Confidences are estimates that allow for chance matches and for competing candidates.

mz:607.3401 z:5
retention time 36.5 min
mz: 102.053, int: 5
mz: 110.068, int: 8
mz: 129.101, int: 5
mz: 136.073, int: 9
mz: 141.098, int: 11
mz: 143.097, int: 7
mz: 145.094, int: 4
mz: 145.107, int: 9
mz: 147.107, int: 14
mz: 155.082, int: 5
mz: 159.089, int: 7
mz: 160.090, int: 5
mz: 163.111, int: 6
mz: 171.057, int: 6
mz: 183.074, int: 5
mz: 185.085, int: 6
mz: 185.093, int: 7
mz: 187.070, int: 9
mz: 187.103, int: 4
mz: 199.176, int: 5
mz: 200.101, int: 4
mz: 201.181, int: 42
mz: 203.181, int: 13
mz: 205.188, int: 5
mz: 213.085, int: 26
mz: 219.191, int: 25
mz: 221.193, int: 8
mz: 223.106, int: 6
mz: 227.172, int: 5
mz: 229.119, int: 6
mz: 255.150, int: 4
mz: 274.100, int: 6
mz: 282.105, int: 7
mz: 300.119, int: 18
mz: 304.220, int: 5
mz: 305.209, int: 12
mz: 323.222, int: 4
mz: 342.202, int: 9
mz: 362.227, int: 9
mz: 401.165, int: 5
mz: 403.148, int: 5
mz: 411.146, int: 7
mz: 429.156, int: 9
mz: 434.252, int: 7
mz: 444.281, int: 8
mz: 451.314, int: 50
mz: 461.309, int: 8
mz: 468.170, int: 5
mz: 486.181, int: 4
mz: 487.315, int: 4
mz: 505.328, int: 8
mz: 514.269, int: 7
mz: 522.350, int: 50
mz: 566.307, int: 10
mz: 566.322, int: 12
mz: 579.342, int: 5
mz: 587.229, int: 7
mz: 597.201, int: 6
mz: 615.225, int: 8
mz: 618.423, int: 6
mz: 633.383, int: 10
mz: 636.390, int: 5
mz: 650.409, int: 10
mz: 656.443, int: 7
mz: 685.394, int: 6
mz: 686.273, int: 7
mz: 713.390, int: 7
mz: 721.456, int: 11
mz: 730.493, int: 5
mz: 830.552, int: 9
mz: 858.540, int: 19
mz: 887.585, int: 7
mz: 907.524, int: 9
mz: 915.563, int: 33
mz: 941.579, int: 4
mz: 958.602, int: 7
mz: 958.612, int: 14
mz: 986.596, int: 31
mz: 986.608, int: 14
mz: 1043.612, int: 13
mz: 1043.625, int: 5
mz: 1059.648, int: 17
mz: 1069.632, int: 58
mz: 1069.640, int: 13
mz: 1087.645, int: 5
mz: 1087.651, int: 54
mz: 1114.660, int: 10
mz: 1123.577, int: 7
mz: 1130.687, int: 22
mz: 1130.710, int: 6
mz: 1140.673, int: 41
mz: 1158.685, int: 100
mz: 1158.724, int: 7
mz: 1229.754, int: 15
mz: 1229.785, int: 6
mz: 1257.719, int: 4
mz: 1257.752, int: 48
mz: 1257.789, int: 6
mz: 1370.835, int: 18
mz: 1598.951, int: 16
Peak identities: y1 451.31, y2 522.35, y3 650.41, y4 721.46, y6 907.52, y8 1123.58, b1 461.31, b4 730.49, b5 858.54, b6 915.56, b7 986.61, b8 1087.65, b9 1158.69, b10 1257.75, b11 1370.84, b13 1598.95, y2-NH3 505.33, y3-NH3 633.38, b3-NH3 656.44, b8-H2O 1069.64, b9-H2O 1140.67, a5 830.55, a7 958.60, a8 1059.65, a9 1130.69, a10 1229.75, int. EG 187.07, int. AQ 200.10, int. PD 213.09, int. LL 227.17, int. LD 229.12, int. SEG 274.10, int. PDS-H2O 282.11, int. PDS 300.12, int. LLD 342.20, int. PDSEG 486.18, int. PDSEGE 615.23, E immonium 102.05, intact tag 305.21
Suggested sequence: [+304.2054]-RLVGQGATAVLLDVPDSEGEAQAK[+304.2054]
ID confidence: very strong, 99%
Next best: none close
Modifications: an iTRAQ 8-plex tag on the N-terminus and an iTRAQ 8-plex tag on K24 | Error: -4.0 ppm | Explained intensity: 57% | Cleavages seen: 16 of 23 | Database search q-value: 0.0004 | Protein's organism: Mus musculus

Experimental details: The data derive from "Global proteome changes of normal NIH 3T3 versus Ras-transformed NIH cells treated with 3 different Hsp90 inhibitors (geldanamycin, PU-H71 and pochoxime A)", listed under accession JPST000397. Species: Mus musculus. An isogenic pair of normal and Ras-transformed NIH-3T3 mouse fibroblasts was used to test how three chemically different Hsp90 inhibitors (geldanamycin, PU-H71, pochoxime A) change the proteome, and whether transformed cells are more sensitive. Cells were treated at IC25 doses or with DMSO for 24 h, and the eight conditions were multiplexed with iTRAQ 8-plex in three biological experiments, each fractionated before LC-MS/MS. Experimental condition: material: cultured fibroblast cells; time: 24 h treatment; medium: DMEM with 10% fetal bovine serum; mixed in run: normal NIH-3T3 and Ras-transformed NIH-3T3 cells treated with vehicle (DMSO), geldanamycin, PU-H71 or pochoxime A. Digestion protease: trypsin. Measured on TripleTOF 5600.